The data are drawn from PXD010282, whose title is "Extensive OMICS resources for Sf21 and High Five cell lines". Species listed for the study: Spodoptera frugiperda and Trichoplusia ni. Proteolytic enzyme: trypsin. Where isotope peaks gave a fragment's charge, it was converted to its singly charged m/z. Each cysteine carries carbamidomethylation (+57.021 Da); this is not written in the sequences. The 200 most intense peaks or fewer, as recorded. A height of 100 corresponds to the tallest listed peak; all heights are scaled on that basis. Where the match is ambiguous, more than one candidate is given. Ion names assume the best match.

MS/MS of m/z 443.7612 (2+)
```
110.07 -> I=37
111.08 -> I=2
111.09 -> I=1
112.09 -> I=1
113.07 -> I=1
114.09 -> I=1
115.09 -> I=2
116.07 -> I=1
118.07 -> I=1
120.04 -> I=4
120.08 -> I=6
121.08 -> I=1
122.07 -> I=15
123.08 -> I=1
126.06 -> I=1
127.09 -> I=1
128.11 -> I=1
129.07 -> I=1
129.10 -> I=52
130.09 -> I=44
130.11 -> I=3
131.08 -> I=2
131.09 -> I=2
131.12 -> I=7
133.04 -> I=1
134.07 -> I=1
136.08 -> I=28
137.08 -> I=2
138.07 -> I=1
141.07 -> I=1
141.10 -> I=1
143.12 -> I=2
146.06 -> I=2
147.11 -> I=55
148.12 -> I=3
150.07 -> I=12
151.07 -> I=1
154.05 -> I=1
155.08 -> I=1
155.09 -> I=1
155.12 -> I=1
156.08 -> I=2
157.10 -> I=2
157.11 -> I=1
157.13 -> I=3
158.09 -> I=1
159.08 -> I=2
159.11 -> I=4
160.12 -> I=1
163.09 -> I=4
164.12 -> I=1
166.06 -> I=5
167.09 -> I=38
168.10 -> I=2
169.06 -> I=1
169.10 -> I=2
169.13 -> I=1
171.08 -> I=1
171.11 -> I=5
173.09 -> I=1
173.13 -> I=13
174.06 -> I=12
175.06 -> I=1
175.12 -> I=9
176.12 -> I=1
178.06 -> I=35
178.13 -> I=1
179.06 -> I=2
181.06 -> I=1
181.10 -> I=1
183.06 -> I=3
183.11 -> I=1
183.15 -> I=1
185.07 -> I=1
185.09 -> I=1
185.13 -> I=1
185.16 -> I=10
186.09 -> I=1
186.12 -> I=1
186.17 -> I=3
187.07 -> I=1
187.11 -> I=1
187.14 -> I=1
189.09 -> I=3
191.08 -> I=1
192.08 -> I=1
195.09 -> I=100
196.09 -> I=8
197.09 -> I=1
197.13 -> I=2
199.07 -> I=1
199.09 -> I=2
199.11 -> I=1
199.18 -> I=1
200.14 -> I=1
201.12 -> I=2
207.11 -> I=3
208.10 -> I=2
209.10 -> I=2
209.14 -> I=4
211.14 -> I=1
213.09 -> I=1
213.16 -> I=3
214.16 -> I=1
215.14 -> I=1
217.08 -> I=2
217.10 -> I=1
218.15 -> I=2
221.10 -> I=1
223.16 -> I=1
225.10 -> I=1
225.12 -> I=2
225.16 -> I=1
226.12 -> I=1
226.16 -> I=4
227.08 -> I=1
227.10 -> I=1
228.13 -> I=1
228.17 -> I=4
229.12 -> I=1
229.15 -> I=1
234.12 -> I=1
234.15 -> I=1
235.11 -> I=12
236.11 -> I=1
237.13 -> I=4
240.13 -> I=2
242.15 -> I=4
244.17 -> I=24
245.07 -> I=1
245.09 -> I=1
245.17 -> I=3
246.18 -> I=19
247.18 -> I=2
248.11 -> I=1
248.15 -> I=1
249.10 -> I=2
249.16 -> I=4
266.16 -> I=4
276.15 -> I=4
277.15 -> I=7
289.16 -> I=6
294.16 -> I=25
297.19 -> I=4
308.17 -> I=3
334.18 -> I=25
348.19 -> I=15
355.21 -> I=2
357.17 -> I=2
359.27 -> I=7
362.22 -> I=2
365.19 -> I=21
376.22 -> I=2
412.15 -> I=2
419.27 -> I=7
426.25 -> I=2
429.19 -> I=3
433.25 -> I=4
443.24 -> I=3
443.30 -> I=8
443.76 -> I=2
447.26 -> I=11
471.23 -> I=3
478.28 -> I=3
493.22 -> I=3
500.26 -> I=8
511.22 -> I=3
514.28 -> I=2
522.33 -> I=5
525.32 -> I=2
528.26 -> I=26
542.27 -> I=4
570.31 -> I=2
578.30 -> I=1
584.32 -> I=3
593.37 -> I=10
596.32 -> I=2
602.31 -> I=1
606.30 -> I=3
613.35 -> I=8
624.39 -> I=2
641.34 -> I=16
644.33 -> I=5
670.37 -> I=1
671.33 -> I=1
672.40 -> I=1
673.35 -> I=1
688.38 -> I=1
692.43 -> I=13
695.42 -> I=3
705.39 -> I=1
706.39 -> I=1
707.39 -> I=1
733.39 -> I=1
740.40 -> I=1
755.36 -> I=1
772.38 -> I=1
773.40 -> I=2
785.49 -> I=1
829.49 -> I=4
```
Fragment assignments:
y1 +K: 147.11
y2 +V: 246.18
y3 +L: 359.27
y4 +Y: 522.33
y5 +A: 593.37
y6 +V: 692.43
y7 +H: 829.49
b2 +GH: 195.09
b3 +V: 294.16
b4 +A: 365.19
b5 +Y: 528.26
b6 +L: 641.34
y1-H2O: 129.10
y1-NH3: 130.09
y2-H2O: 228.17
y2-NH3: 229.15
b3-H2O: 276.15
a2: 167.09
a3: 266.16
a5: 500.26
a6: 613.35
precursor^2+: 443.76
internal VA-CO: 143.12
internal VA: 171.11
internal LV-CO: 185.16
internal AY-CO: 207.11
internal HV-CO: 209.14
internal LV: 213.16
internal AY: 235.11
internal HV: 237.13
internal YL-CO: 249.16
internal YL: 277.15
internal HVA: 308.17
internal VAY: 334.18
internal AYL: 348.19
internal YLV: 376.22
internal VAYL: 447.26
internal HVAY: 471.23
imm H: 110.07
imm Y: 136.08
imm H 13C: 111.08
y1-H2O 13C: 130.11
y1-NH3 13C: 131.09
imm Y 13C: 137.08
y1 13C: 148.12
a2 13C: 168.10
internal LV-CO 13C: 186.17
b2 13C: 196.09
internal AY 13C: 236.11
y2 13C: 247.18
Proposed sequence: GHVAYLVK - 99%
Mods: none
Precursor mass error: +0.7 ppm
Measured neutral mass: 885.508 Da